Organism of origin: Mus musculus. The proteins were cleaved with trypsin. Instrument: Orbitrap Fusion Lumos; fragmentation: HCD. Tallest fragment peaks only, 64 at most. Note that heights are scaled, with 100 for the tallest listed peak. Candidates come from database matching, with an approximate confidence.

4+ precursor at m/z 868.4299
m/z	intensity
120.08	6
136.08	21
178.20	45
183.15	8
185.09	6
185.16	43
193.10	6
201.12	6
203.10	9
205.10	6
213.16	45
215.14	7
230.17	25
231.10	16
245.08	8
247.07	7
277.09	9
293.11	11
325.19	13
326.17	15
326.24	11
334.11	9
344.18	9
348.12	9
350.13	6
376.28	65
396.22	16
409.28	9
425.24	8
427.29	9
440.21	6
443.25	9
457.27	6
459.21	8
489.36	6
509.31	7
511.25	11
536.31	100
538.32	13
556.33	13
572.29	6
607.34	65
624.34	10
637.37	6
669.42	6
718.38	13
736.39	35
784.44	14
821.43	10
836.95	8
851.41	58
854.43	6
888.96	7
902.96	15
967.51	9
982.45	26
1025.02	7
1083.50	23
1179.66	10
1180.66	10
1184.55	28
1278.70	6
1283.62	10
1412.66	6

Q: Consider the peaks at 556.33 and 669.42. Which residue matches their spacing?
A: The gap amounts to 113.09; the matching residue is leucine or isoleucine (L/I) at residue mass 113.08.

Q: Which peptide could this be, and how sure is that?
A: VIITEIDPINALQAAM[+15.9949]EGYEVTTMDEAC[+57.0215]K[+229.1629] - 99%

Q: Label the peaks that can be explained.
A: 136.08: imm. Y; 185.09: internal-TT-H2O; 185.16: a_2; 201.12: internal-VT; 203.10: internal-TT; 213.16: b_2; 215.14: internal-IT; 230.17: tag ion; 231.10: internal-TE; 245.08: internal-DE; 247.07: internal-MD; 277.09: internal-M[+15.9949]E; 293.11: internal-YE; 325.19: internal-PIN; 326.17: internal-IDP; 326.24: b_3; 334.11: internal-M[+15.9949]EG; 344.18: internal-ITE; 348.12: internal-AM[+15.9949]E; 350.13: internal-EGY; 376.28: y_1; 396.22: internal-PINA; 409.28: b_4-H2O; 427.29: b_4; 440.21: internal-DPIN; 457.27: internal-IITE; 459.21: internal-TEID; 509.31: internal-PINAL; 536.31: y_2; 538.32: b_5-H2O; 556.33: b_5; 607.34: y_3; 637.37: internal-PINALQ; 669.42: b_6; 718.38: y_4-H2O; 736.39: y_4; 784.44: b_7; 851.41: y_5; 982.45: y_6; 1083.50: y_7; 1179.66: b_11; 1180.66: b_11 13C; 1184.55: y_8; 1283.62: y_9; 1412.66: y_10

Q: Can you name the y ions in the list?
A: y1, y2, y3, y4, y5, y6, y7, y8, y9 and y10.

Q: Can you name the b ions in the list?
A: b2, b3, b4, b5, b6, b7 and b11.

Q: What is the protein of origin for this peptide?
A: Adenosylhomocysteinase (Ahcy, P50247), residues 239 to 267; the same sequence is also encoded elsewhere (other genes: 2).

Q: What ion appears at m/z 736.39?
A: The signal at m/z 736.39 corresponds to y_4, namely the last 4 residues (EACK), charge 1+.